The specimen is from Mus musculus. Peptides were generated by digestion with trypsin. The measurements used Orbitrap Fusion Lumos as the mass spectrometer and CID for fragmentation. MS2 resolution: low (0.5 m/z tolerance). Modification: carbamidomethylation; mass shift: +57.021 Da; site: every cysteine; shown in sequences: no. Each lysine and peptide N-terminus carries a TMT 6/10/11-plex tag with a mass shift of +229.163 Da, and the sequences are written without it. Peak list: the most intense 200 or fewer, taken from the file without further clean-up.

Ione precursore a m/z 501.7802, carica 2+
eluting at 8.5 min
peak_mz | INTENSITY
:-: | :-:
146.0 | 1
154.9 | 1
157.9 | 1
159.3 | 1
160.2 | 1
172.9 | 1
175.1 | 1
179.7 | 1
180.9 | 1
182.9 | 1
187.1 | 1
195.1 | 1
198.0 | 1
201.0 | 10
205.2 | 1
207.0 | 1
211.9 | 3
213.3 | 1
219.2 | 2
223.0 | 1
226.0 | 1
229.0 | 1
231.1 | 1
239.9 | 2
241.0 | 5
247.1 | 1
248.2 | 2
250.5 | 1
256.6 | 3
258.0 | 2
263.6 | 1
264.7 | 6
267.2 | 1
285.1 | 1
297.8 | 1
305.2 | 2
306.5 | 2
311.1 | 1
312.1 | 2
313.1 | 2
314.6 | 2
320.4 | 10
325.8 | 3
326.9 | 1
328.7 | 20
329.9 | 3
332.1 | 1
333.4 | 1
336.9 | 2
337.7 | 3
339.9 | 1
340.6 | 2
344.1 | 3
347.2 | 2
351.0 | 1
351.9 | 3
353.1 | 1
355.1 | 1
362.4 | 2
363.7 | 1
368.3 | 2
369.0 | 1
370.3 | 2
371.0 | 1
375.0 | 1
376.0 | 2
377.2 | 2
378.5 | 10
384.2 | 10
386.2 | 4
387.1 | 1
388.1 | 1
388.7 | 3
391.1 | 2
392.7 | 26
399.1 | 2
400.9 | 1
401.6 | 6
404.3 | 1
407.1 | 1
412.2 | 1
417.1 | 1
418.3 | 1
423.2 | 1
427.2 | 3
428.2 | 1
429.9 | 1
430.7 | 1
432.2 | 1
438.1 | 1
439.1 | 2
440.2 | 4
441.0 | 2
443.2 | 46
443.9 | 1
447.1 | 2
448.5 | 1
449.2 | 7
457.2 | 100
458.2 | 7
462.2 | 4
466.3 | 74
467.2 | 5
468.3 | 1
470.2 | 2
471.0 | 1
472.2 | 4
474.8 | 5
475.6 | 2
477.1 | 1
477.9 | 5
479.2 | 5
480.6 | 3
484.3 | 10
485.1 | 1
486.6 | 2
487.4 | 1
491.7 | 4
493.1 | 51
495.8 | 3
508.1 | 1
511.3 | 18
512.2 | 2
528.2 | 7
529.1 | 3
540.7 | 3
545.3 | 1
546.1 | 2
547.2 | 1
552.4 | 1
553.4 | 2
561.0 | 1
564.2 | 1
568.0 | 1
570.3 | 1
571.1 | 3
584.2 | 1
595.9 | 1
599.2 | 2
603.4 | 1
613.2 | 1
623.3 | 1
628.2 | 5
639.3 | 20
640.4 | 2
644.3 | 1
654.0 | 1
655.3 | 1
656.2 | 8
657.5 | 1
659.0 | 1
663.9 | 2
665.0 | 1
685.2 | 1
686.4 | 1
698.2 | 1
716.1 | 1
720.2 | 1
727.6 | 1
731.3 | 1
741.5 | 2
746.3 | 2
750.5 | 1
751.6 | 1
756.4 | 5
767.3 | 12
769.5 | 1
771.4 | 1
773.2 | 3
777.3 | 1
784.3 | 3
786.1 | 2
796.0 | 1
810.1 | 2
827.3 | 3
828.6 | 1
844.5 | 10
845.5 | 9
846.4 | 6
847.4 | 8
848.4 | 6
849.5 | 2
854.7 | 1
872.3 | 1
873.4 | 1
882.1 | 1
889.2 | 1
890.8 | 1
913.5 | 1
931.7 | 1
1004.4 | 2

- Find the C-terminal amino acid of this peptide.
  A = alanine.

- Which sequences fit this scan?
  RAAQQEA
Confidence in the match: 95%

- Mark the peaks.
  219.2,y2
347.2,y3
386.2,b1
457.2,b2
656.2,b4
328.7,b4(2+)
784.3,b5
392.7,b5(2+)
201.0,y2-18
440.2,b2-17
511.3,b3-17
639.3,b4-17
767.3,b5-17
493.1,precursor-18(2+)
387.1,b1 iso1
512.2,b3-17 iso1
640.4,b4-17 iso1

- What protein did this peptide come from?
  Calcium-binding protein 39 (Cab39, Q06138), residues 335 to 341.